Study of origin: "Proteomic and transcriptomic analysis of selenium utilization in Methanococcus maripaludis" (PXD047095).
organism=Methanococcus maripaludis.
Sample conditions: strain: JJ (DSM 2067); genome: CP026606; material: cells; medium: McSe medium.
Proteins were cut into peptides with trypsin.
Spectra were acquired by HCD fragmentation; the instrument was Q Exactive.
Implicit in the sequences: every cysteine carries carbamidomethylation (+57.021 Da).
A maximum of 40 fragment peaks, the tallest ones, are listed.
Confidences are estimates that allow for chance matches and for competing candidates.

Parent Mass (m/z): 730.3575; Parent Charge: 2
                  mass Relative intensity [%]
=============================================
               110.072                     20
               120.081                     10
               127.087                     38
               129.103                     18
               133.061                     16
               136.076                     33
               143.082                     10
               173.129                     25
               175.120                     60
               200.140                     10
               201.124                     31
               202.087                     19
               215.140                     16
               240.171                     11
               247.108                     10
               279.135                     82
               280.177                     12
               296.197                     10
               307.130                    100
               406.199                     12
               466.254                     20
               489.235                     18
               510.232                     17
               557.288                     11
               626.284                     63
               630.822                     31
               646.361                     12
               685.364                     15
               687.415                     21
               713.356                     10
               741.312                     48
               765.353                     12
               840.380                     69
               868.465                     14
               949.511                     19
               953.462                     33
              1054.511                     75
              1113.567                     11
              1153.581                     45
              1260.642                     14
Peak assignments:
y1 +R 175.120
y4 +PGH 466.254
y5 +C 626.284
y6 +D 741.312
y7 +V 840.380
y8 +I 953.462
y9 +T 1054.511
y10 +V 1153.581
b2 +YE(+14.02) 307.130
b3 +V 406.199
b4-H2O 489.235
a2 279.135
int VT-CO 173.129
int VT 201.124
int TI 215.140
immonium H 110.072
immonium Y 136.076
Rank 1: YE(+14.02)VTIVDCPGHR
Certainty: 0.90
Calculated mass: 1458.6925 Da
Precursor mass error: +5.4 ppm
Explained intensity: 68%
Bond coverage: 8 of 11
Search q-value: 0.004
From protein: Elongation factor 1-alpha (tuf, Q6LXI1)
Position in protein: 85-96
Observed mass: 1458.700 Da
Order not fixed by the main ion series: Y1-E2, P9-H11